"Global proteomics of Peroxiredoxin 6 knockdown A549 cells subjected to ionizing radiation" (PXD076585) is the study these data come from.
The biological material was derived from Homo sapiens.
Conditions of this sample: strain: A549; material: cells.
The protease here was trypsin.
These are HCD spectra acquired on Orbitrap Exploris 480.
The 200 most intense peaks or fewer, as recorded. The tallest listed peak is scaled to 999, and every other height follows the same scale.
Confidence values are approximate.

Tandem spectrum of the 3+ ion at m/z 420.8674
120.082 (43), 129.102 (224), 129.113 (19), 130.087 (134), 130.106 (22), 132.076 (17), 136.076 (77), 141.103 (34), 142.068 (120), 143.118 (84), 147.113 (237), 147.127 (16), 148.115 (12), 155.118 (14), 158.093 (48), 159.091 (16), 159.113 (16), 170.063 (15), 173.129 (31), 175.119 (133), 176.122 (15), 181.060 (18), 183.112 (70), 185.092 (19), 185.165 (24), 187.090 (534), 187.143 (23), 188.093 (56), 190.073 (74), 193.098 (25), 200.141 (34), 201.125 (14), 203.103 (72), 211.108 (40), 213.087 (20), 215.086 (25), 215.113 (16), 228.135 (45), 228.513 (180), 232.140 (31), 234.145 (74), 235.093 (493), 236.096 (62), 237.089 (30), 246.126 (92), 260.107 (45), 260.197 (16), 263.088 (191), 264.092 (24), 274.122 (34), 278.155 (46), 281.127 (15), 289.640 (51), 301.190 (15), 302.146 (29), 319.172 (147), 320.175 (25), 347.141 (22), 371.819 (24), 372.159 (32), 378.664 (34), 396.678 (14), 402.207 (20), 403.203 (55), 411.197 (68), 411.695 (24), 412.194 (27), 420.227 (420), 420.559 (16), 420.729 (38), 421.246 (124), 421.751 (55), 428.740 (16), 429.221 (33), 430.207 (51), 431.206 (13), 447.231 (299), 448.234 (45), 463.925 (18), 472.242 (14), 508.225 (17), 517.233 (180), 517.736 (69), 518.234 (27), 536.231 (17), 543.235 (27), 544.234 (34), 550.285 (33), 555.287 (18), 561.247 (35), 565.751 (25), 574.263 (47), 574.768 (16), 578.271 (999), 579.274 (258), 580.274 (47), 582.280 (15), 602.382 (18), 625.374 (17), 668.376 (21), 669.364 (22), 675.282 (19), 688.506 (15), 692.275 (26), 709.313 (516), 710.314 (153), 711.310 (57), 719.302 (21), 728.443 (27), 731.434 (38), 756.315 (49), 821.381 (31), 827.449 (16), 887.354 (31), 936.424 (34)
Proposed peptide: INPDEREEMK [90%]
Modifications: none; Formula: C51H85N15O20S; Precursor mass error: -1.0 ppm; Bond coverage: 7 of 9; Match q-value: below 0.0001; Protein's organism: Homo sapiens; Precursor neutral mass: 1259.580 Da; Order not fixed by the main ion series: E5-R6
Interpreted peaks:
129.102,y1-H2O
129.113,imm R
130.087,y1-NH3
130.106,y1-H2O iso1
147.113,y1
148.115,y1 iso1
200.141,a2
211.108,b2-NH3
228.135,b2
260.107,y4-NH3 2+
278.155,y2
411.197,y6 2+
411.695,y6 2+ iso1
508.225,y8-H2O 2+
517.233,y8 2+
517.736,y8 2+ iso1
518.234,y8 2+ iso2
536.231,y4
565.751,y9-NH3 2+
574.263,y9 2+
574.768,y9 2+ iso1
821.381,y6
936.424,y7
Probably co-isolated: MMMQSGR, charge 2, m/z 420.68; its peaks: y1 175.119, y2 232.140, b2 263.088, y3 319.172, y4 447.231, y5 578.271, y6 709.313